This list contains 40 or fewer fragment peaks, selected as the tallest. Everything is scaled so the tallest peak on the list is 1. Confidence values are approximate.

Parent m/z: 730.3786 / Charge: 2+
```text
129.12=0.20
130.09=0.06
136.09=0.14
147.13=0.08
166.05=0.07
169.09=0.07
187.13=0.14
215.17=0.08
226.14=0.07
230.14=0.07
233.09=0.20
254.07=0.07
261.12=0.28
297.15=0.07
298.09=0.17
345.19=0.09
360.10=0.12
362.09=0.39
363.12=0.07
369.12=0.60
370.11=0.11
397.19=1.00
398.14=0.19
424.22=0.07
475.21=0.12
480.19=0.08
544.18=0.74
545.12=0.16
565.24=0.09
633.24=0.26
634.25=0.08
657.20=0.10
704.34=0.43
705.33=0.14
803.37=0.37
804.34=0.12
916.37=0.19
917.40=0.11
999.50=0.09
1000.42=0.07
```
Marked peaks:
129.12	y1-H2O
147.13	y1
166.05	b2-NH3
261.12	y2
298.09	b3
345.19	y3-NH3
362.09	y3
363.12	y3 13C
369.12	a4
397.19	b4
398.14	b4 13C
475.21	y4
544.18	b5
545.12	b5 13C
633.24	y6
634.25	y6 13C
657.20	b6
704.34	y7
705.33	y7 13C
803.37	y8
804.34	y8 13C
916.37	y9
917.40	y9 13C
Possible sequences:
1. [-17.0265]-QADVM[+15.9949]IVAGTLTNK (secure)
Mods: ammonia loss on the N-terminus and oxidation on M5 | Elemental formula: C62H106N16O22S | Theoretical neutral mass: 1458.7388 Da | Matched intensity: 79% | Cleavages seen: 10 of 13 | From protein: NADH dehydrogenase [ubiquinone] iron-sulfur protein 7, mitochondrial (Ndufs7, Q9DC70) | Species: Mus musculus

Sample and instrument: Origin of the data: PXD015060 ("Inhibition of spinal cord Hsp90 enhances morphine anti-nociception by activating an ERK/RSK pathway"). The sample was prepared from Mus musculus. Sample details: material: spinal cord lysate; extract: SDS-PAGE gel slice, in-gel trypsin digest. For these measurements the instrument was Orbitrap Fusion Lumos. Fragments were measured at unit resolution, so match them within 0.5 m/z.